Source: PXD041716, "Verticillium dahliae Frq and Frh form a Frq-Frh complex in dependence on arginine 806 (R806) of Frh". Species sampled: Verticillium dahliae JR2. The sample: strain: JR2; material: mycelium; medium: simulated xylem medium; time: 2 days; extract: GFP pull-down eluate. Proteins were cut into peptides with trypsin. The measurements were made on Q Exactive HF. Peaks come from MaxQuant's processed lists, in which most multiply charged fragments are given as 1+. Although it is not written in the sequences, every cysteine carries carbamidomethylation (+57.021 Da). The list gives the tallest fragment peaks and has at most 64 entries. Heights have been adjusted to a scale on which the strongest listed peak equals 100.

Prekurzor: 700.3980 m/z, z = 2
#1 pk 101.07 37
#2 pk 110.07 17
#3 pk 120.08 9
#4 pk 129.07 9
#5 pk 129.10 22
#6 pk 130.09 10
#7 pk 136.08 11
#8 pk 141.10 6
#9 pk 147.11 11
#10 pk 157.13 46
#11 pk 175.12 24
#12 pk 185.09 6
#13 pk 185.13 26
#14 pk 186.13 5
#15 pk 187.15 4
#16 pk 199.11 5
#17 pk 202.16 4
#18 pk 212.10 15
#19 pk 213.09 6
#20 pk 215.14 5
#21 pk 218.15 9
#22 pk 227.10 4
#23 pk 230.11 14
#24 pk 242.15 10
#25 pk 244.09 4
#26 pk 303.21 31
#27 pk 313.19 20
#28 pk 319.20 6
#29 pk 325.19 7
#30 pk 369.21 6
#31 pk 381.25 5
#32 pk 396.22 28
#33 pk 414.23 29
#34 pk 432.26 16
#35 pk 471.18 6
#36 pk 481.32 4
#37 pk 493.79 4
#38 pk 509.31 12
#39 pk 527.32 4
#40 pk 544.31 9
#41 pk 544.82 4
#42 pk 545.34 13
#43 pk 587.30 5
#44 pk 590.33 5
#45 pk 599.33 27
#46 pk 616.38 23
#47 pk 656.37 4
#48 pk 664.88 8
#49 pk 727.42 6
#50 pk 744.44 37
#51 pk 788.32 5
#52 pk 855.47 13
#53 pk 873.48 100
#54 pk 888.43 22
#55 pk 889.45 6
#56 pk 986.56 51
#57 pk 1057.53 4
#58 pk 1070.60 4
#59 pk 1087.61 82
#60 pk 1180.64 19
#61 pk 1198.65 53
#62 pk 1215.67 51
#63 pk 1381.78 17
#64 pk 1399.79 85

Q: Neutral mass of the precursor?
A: 1398.781 Da = 2 × (m/z − 1.00728).

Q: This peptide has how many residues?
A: Its length is 12 residues.

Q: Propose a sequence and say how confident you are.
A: {"ALQTIEQAIEKR": "99%"}

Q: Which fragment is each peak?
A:
| m/z | ion |
|---|---|
| 101.07 | imm Q |
| 157.13 | a2 |
| 175.12 | y1 |
| 185.13 | b2 |
| 187.15 | int. TI-CO |
| 212.10 | int. QT-H2O |
| 215.14 | int. TI |
| 230.11 | int. QT |
| 242.15 | int. LQ |
| 303.21 | y2 |
| 313.19 | b3 |
| 396.22 | b4-H2O |
| 414.23 | b4 |
| 432.26 | y3 |
| 493.79 | y8^2 |
| 509.31 | b5-H2O |
| 527.32 | b5 |
| 544.31 | y9^2 |
| 545.34 | y4 |
| 599.33 | y10-H2O^2 |
| 616.38 | y5 |
| 656.37 | b6 |
| 664.88 | y11^2 |
| 727.42 | y6-NH3 |
| 744.44 | y6 |
| 855.47 | b8 |
| 873.48 | y7 |
| 986.56 | y8 |
| 1070.60 | y9-NH3 |
| 1087.61 | y9 |
| 1198.65 | y10-NH3 |
| 1215.67 | y10 |
| 1399.79 | parent |

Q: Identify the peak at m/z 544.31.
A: The ion observed at m/z 544.31 is y9^2. It represents the last 9 residues (TIEQAIEKR), charge 2+.

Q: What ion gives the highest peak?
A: The peak at m/z 873.48 is the ion y7, which here means the last 7 residues (EQAIEKR), charge 1+.

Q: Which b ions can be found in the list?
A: b2, b3, b4, b5, b6 and b8.